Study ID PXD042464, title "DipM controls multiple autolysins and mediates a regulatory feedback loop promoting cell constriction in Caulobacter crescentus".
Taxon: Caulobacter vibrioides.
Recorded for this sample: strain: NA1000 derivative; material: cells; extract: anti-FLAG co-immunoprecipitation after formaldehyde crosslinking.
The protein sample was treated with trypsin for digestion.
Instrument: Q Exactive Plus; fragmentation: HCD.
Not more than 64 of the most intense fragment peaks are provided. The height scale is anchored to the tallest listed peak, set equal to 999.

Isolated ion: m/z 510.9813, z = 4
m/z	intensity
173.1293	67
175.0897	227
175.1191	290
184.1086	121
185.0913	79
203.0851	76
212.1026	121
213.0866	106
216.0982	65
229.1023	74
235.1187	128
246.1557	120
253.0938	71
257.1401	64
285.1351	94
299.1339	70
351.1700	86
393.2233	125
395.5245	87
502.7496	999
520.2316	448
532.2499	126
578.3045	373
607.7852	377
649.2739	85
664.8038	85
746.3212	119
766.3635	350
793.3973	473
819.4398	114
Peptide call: HFMEKEIHDQPEGC[+57.0215]QR (probable, 90%)
Formula: C85H129N27O28S2 | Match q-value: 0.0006 | Protein: Glutamine--fructose-6-phosphate aminotransferase [isomerizing] (glmS, Q9ABV2) | Position in protein: 250-265 | Taxon: Caulobacter vibrioides
Fragment annotation: 175.1191 = y1 +R, 520.2316 = y4 +GC[+57.0215]Q, 649.2739 = y5 +E, 746.3212 = y6 +P, 285.1351 = b2 +HF, 257.1401 = a2